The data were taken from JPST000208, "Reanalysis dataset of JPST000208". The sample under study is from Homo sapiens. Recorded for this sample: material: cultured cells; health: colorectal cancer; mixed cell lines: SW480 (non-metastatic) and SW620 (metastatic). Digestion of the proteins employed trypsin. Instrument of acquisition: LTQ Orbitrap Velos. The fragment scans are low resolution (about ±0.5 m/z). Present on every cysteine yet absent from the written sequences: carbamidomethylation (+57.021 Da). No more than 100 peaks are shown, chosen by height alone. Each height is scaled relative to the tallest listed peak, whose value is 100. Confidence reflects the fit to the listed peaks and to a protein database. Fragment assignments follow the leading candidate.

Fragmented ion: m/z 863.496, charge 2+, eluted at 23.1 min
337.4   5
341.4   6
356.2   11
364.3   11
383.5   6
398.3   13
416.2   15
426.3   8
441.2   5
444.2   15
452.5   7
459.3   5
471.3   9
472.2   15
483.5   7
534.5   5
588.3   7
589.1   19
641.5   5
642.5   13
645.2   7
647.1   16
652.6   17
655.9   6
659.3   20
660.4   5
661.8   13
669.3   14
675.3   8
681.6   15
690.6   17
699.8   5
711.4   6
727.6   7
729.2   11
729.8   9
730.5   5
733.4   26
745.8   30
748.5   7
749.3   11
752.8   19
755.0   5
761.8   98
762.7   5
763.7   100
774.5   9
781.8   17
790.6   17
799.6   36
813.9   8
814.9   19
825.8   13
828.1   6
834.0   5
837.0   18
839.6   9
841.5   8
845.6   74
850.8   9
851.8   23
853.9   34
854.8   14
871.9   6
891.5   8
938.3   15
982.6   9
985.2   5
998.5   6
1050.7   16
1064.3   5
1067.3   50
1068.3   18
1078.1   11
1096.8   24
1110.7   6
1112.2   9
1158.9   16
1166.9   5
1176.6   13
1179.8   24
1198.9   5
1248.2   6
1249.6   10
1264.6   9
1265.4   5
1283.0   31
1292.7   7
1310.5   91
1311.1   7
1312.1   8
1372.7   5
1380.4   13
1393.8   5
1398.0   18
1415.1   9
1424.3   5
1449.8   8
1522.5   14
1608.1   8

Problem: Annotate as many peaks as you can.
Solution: {"398.3": "y4-H2O", "416.2": "y4", "426.3": "b4-H2O", "444.2": "b4", "534.5": "y10^2", "641.5": "b6-H2O", "659.3": "b6", "660.4": "b6+i", "711.4": "y7-H2O", "761.8": "b14^2", "763.7": "y14^2", "790.6": "b15^2", "828.1": "y15^2", "839.6": "y8-H2O", "841.5": "a8", "1050.7": "y10-NH3", "1067.3": "y10", "1068.3": "y10+i", "1096.8": "b10", "1179.8": "b11-H2O", "1283.0": "y12", "1292.7": "b12-H2O", "1398.0": "y13"}

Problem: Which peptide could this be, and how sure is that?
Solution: AEKDSKPIKVTLPDGK (99%)

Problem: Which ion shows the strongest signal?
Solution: Ion y14^2 is the peak at m/z 763.7: the last 14 residues (KDSKPIKVTLPDGK), charge 2+.

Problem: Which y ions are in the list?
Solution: y4, y10, y12, y13, y14 and y15.

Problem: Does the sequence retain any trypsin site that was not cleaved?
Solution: After K3 and K9; 2 in total.